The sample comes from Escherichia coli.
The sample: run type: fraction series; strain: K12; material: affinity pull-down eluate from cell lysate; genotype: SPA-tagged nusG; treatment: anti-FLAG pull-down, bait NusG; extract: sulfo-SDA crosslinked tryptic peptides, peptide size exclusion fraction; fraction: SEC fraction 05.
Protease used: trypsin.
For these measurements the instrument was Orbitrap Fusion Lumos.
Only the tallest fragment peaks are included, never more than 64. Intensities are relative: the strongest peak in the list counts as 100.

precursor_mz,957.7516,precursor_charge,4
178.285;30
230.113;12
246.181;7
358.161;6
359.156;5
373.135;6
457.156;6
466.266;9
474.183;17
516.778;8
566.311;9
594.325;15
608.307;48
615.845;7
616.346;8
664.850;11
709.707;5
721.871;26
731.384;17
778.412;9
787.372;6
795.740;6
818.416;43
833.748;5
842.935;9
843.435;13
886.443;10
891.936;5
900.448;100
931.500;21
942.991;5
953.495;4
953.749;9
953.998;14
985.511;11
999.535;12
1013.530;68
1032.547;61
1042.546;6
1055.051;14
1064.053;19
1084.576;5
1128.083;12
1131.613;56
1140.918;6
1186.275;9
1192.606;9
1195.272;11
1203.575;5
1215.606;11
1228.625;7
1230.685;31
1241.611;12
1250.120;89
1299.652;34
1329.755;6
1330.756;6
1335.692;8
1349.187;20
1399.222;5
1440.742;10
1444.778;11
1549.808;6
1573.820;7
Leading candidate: RRTEITANSADINLEDLITQEDVVVTLSHQGYVK (confidence 0.99)
Molecular formula: C164H271N47O58
Calculated monoisotopic mass: 3826.9701 Da
Mass error: +1.9 ppm
Intensity explained: 86%
Bond coverage: 20 of 33
Species: Escherichia coli
Residues the ladder does not order: R1-D11, G31-Y32, V33-K34
Peak assignments: {"230.113": "TQ internal", "246.181": "y2", "358.161": "LED internal", "359.156": "TQE internal", "373.135": "QED internal", "466.266": "y4", "474.183": "TQED internal", "516.778": "y9²⁺", "566.311": "y10²⁺", "594.325": "y5", "608.307": "b11²⁺", "615.845": "y11²⁺", "616.346": "y11²⁺ M+1", "664.850": "b12²⁺", "709.707": "b19³⁺", "721.871": "b13²⁺", "731.384": "y6", "778.412": "b14²⁺", "818.416": "y7", "833.748": "b22³⁺", "842.935": "b15²⁺", "843.435": "b15²⁺ M+1", "891.936": "b16-NH3²⁺", "900.448": "b16²⁺", "931.500": "y8", "953.495": "precursor-NH3⁴⁺", "953.749": "precursor-NH3⁴⁺ M+1", "953.998": "precursor-NH3⁴⁺ M+2", "1013.530": "b18²⁺", "1032.547": "y9", "1055.051": "b19-H2O²⁺", "1064.053": "b19²⁺", "1128.083": "b20²⁺", "1131.613": "y10", "1192.606": "b21²⁺", "1215.606": "b11", "1230.685": "y11", "1241.611": "b22-NH3²⁺", "1250.120": "b22²⁺", "1299.652": "b23²⁺", "1329.755": "y12", "1330.756": "y12 M+1", "1349.187": "b24²⁺", "1440.742": "b26-NH3²⁺", "1444.778": "y13", "1573.820": "y14"}